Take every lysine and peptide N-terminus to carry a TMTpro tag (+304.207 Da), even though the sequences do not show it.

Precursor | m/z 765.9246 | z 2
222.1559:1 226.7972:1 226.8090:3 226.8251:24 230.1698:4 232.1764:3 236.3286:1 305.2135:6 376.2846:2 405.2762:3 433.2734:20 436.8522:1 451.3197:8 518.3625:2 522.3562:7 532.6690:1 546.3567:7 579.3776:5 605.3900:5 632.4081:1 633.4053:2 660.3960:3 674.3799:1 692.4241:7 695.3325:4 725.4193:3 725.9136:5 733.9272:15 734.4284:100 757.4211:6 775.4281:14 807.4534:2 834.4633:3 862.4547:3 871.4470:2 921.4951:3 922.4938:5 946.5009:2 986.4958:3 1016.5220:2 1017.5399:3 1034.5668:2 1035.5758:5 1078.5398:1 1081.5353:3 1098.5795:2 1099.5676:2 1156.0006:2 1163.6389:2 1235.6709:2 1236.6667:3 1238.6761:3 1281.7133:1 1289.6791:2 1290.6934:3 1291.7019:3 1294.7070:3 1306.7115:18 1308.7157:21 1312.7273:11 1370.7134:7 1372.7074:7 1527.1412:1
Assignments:
| m/z | ion |
|---|---|
| 451.3197 | y1 |
| 522.3562 | y2 |
| 871.4470 | y5 |
| 1098.5795 | y7 |
| 433.2734 | b1 |
| 546.3567 | b2 |
| 660.3960 | b3 |
| 775.4281 | b4 |
| 862.4547 | b5 |
| 605.3900 | y3-CH4SO |
| 692.4241 | y4-CH4SO |
| 807.4534 | y5-CH4SO |
| 921.4951 | y6-CH4SO |
| 405.2762 | a1 |
| 518.3625 | a2 |
| 632.4081 | a3 |
| 834.4633 | a5 |
| 733.9272 | precursor-CH4SO++ |
| 757.4211 | precursor-NH3++ |
| 305.2135 | tag ion |
Peptide candidates:
1. QINDSM(+15.99)AK (99%)
Monoisotopic mass: 1529.8369 Da
Precursor error: -1.5 ppm
Explained intensity: 30%
Bond coverage: 7 of 7
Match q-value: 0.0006
Residues whose order the peaks leave open: none

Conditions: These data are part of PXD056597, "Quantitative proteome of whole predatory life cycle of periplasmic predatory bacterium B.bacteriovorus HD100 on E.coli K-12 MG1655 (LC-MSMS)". Taxon: Bdellovibrio bacteriovorus HD100. The sample: strain: HD100 and K-12 MG1655; material: cell pellet; genotype: wild type; medium: Ca/HEPES buffer. The digest was prepared with trypsin. The experiment used Orbitrap Fusion Lumos as its mass spectrometer.